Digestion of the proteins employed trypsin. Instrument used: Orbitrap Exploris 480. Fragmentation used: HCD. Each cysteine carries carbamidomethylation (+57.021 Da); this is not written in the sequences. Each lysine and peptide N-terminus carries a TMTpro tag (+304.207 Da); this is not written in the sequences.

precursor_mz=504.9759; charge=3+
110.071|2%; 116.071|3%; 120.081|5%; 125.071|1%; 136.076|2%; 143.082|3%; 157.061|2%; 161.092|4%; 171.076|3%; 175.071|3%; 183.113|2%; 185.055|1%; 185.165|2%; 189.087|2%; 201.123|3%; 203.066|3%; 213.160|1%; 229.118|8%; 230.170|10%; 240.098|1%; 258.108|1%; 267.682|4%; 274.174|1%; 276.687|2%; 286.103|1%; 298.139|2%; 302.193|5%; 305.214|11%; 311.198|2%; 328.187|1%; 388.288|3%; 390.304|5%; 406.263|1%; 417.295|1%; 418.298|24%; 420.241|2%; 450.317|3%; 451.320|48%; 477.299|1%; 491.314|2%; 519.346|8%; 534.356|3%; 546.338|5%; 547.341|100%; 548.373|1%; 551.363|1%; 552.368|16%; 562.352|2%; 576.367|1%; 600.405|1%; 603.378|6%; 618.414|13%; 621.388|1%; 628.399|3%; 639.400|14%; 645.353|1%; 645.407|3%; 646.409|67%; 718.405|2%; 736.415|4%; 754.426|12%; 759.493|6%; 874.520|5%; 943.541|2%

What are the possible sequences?
#1 LEVLDSTK | almost certain, 99%

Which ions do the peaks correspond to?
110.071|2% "n/a"; 116.071|3% "n/a"; 120.081|5% "n/a"; 125.071|1% "n/a"; 136.076|2% "n/a"; 143.082|3% "n/a"; 157.061|2% "n/a"; 161.092|4% "int ST-CO"; 171.076|3% "int ST-H2O"; 175.071|3% "int DS-CO"; 183.113|2% "n/a"; 185.055|1% "int DS-H2O"; 185.165|2% "int VL-CO"; 189.087|2% "int ST"; 201.123|3% "int EV-CO"; 203.066|3% "int DS"; 213.160|1% "int VL"; 229.118|8% "int EV"; 230.170|10% "n/a"; 240.098|1% "n/a"; 258.108|1% "n/a"; 267.682|4% "y2-H2O^2"; 274.174|1% "n/a"; 276.687|2% "y2^2"; 286.103|1% "n/a"; 298.139|2% "n/a"; 302.193|5% "n/a"; 305.214|11% "whole tag"; 311.198|2% "y3-H2O^2"; 328.187|1% "int VLD"; 388.288|3% "n/a"; 390.304|5% "a1"; 406.263|1% "n/a"; 417.295|1% "n/a"; 418.298|24% "b1"; 420.241|2% "n/a"; 450.317|3% "n/a"; 451.320|48% "y1"; 477.299|1% "n/a"; 491.314|2% "n/a"; 519.346|8% "a2"; 534.356|3% "y2-H2O"; 546.338|5% "n/a"; 547.341|100% "b2"; 548.373|1% "n/a"; 551.363|1% "n/a"; 552.368|16% "y2"; 562.352|2% "n/a"; 576.367|1% "n/a"; 600.405|1% "n/a"; 603.378|6% "n/a"; 618.414|13% "a3"; 621.388|1% "y3-H2O"; 628.399|3% "b3-H2O"; 639.400|14% "y3"; 645.353|1% "n/a"; 645.407|3% "n/a"; 646.409|67% "b3"; 718.405|2% "n/a"; 736.415|4% "y4-H2O"; 754.426|12% "y4"; 759.493|6% "b4"; 874.520|5% "b5"; 943.541|2% "b6-H2O"

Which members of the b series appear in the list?
b1, b2, b3, b4 and b5.

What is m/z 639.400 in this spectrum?
Peak m/z 639.400 -> y3: the last 3 residues (STK), charge 1+.

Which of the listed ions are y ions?
y1, y2, y3 and y4.